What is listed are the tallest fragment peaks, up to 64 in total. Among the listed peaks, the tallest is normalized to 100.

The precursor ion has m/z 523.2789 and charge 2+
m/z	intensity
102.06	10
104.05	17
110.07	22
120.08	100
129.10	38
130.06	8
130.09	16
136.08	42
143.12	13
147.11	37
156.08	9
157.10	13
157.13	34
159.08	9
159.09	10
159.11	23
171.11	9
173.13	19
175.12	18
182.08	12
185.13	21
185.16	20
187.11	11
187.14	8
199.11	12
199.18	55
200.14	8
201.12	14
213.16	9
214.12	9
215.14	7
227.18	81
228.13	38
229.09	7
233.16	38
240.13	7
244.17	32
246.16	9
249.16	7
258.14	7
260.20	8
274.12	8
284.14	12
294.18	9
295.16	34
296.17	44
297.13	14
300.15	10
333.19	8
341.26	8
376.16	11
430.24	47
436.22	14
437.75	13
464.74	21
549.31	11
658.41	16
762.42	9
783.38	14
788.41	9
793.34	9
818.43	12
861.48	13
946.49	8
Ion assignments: y3 at 430.24; a2 at 129.10; y1 at 147.11; y9-H2O^2 at 464.74; M immonium at 104.05; y1-NH3 at 130.09; y8-H2O^2 at 436.22; b2 at 157.10; W immonium at 159.09; y7 at 788.41; y9 at 946.49; y2 at 333.19; b3-H2O at 240.13; b3 at 258.14
Sequence: VGTGGMIPWK - 99%
Modifications: none; Calculated mass: 1044.5426 Da; Mass error: +0.6 ppm; Share of listed intensity explained: 21%; Backbone bonds with an ion: 6 of 9; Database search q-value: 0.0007; Peptide ends: one end was not made by the enzyme; Order not fixed by the main ion series: G4-I7

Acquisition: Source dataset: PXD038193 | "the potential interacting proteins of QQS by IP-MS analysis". The sample material stems from Arabidopsis thaliana. Sample details: material: anthers; time: flower stage 12-15; genotype: QQS overexpression (35S:QQS-Flag); extract: anti-FLAG immunoprecipitation. enzyme=trypsin. MS instrument: LTQ | fragmentation: HCD.